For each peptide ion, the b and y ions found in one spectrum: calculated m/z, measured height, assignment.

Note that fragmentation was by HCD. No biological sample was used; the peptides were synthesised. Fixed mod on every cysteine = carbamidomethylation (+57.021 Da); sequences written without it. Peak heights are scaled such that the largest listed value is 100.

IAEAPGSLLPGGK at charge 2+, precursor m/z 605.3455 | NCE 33
1096.600 <8> "y12", 1025.563 <13> "y11", 896.520 <12> "y10", 825.483 <94> "y9", 728.430 <16> "y8",
471.293 <13> "y5", 448.764 <6> "y10(2+)", 413.245 <48> "y9(2+)", 385.208 <9> "b4", 358.208 <100> "y4",
314.171 <38> "b3", 261.156 <12> "y3", 204.134 <9> "y2", 185.128 <71> "b2", 147.113 <24> "y1"

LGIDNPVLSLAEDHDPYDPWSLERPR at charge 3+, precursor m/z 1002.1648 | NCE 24
1964.924 <4> "b18", 1667.792 <2> "y13", 1589.781 <9> "b15", 1446.202 <2> "y25(2+)", 1417.691 <4> "y24(2+)",
1415.707 <13> "y11", 1415.688 <13> "b25(2+)", 1361.149 <21> "y23(2+)", 1337.695 <2> "b13", 1303.635 <22> "y22(2+)",
1246.614 <79> "y21(2+)", 1198.088 <12> "y20(2+)", 1148.553 <26> "y19(2+)", 1092.011 <43> "y18(2+)", 1048.495 <15> "y17(2+)",
1040.564 <31> "y8", 1022.588 <2> "b10", 991.953 <20> "y16(2+)", 956.435 <7> "y15(2+)", 909.504 <3> "b9",
891.913 <7> "y14(2+)", 834.400 <23> "y13(2+)", 822.472 <7> "b8", 765.870 <6> "y12(2+)", 708.357 <63> "y11(2+)",
610.320 <4> "b6", 520.785 <100> "y8(2+)", 513.267 <20> "b5", 428.273 <5> "y3", 399.224 <20> "b4",
379.219 <2> "y6(2+)", 284.197 <5> "b3", 272.172 <3> "y2", 175.119 <3> "y1", 171.113 <7> "b2"

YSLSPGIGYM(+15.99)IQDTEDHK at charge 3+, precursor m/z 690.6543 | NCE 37
1352.579 <25> "y11", 1132.494 <9> "y9", 985.458 <48> "y8", 872.374 <40> "y7", 853.888 <9> "y15(2+)",
810.372 <31> "y14(2+)", 744.316 <52> "y6", 629.289 <32> "y5", 528.241 <7> "y4", 399.199 <22> "y3",
284.172 <100> "y2", 251.103 <84> "b2", 147.113 <25> "y1"

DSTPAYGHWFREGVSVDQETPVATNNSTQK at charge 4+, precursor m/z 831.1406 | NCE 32
1160.591 <5> "y11", 1132.006 <15> "b20(2+)", 1081.482 <33> "b19(2+)", 1059.543 <100> "y10", 1040.499 <6> "y28(3+)",
1016.961 <21> "b18(2+)", 1002.479 <5> "y19(2+)", 962.490 <28> "y9", 952.932 <36> "b17(2+)", 896.432 <9> "y24(3+)",
895.418 <10> "b16(2+)", 877.425 <5> "y23(3+)", 863.422 <87> "y8", 845.884 <11> "b15(2+)", 831.738 <21> "y22(3+)",
829.348 <8> "b8", 802.368 <21> "b14(2+)", 792.385 <50> "y7", 752.834 <6> "b13(2+)", 691.337 <22> "y6",
580.799 <8> "y11(2+)", 577.294 <16> "y5", 530.275 <75> "y10(2+)", 463.251 <8> "y4", 401.167 <3> "b4",
376.219 <7> "y3", 304.114 <4> "b3", 275.171 <7> "y2", 203.066 <7> "b2", 147.113 <12> "y1"

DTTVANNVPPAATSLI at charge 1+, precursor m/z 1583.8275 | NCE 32
912.442 <1> "b9", 868.514 <2> "y9", 815.389 <7> "b8", 769.445 <100> "y8", 716.321 <3> "b7",
672.393 <3> "y7", 488.235 <1> "b5", 417.198 <2> "b4", 318.130 <1> "b3"

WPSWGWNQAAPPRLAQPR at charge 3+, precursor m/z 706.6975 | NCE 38
966.503 <39> "y17(2+)", 934.558 <7> "y8", 917.977 <72> "y16(2+)", 874.461 <47> "y15(2+)", 781.421 <100> "y14(2+)",
752.910 <25> "y13(2+)", 659.871 <39> "y12(2+)", 602.849 <15> "y11(2+)", 557.251 <5> "b4", 538.820 <13> "y10(2+)",
503.301 <16> "y9(2+)", 467.783 <29> "y8(2+)", 371.171 <19> "b3", 272.172 <13> "y2", 175.119 <31> "y1"

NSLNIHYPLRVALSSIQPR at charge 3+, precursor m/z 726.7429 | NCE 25
989.073 <19> "y17(2+)", 954.029 <7> "b17(2+)", 932.531 <71> "y16(2+)", 875.510 <28> "y15(2+)", 842.416 <11> "b7",
818.968 <100> "y14(2+)", 800.462 <5> "y7", 750.438 <52> "y13(2+)", 746.425 <7> "b13(2+)", 689.883 <11> "b12(2+)",
687.378 <9> "y6", 679.352 <11> "b6", 668.907 <48> "y12(2+)", 654.365 <4> "b11(2+)", 604.830 <5> "b10(2+)",
542.293 <9> "b5", 429.209 <9> "b4", 315.166 <8> "b3", 272.172 <4> "y2", 202.082 <10> "b2",
175.119 <4> "y1"

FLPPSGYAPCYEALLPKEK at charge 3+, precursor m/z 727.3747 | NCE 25
1347.698 <3> "y11", 1090.614 <6> "y9", 960.482 <100> "y17(2+)", 927.551 <11> "y8", 911.956 <24> "y16(2+)",
863.429 <6> "y15(2+)", 798.508 <17> "y7", 709.871 <3> "y12(2+)", 674.352 <9> "y11(2+)", 614.387 <16> "y5",
545.811 <4> "y9(2+)", 501.303 <38> "y4", 464.279 <4> "y8(2+)", 455.265 <2> "b4", 399.758 <3> "y7(2+)",
358.213 <2> "b3", 276.155 <2> "y2", 261.160 <20> "b2", 147.113 <3> "y1"

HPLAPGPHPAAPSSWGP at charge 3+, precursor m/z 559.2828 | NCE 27
1046.553 <6> "b11", 807.426 <7> "b8", 780.889 <44> "b16(2+)", 752.378 <24> "b15(2+)", 721.365 <5> "y15(2+)",
670.367 <3> "b7", 659.339 <33> "b14(2+)", 615.823 <12> "b13(2+)", 523.780 <21> "b11(2+)", 488.262 <4> "b10(2+)",
419.240 <8> "b4", 404.217 <3> "b8(2+)", 359.171 <7> "y3", 348.203 <2> "b3", 235.119 <17> "b2",
173.092 <100> "y2", 116.071 <70> "y1"

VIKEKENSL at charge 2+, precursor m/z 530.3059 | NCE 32
960.536 <9> "y8", 928.510 <2> "b8", 847.452 <100> "y7", 841.478 <3> "b7", 727.435 <2> "b6",
719.357 <27> "y6", 598.392 <1> "b5", 590.314 <12> "y5", 480.772 <23> "y8(2+)", 470.297 <4> "b4",
464.759 <4> "b8(2+)", 462.219 <1> "y4", 424.230 <44> "y7(2+)", 421.243 <1> "b7(2+)", 341.255 <1> "b3",
333.177 <1> "y3", 219.134 <8> "y2", 213.160 <17> "b2", 132.102 <4> "y1"

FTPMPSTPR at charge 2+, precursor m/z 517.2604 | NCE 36
785.397 <45> "y7", 688.345 <10> "y6", 557.304 <100> "y5", 460.251 <6> "y4", 393.202 <1> "y7(2+)",
373.219 <2> "y3", 344.676 <2> "y6(2+)", 279.156 <17> "y5(2+)", 272.172 <5> "y2", 249.123 <5> "b2",
175.119 <9> "y1"

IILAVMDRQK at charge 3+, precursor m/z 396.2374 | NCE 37
960.530 <8> "y8", 847.445 <59> "y7", 776.408 <58> "y6", 677.340 <100> "y5", 546.299 <29> "y4",
431.272 <37> "y3", 339.174 <6> "y5(2+)", 227.175 <40> "b2", 216.140 <6> "y3(2+)", 147.113 <72> "y1"

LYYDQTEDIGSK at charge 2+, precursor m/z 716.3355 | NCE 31
1318.580 <10> "y11", 1155.516 <100> "y10", 992.453 <83> "y9", 877.426 <26> "y8", 749.368 <48> "y7",
659.794 <8> "y11(2+)", 648.320 <22> "y6", 578.262 <7> "y10(2+)", 519.277 <24> "y5", 404.250 <39> "y4",
291.166 <31> "y3", 277.155 <78> "b2", 234.145 <9> "y2", 147.113 <30> "y1"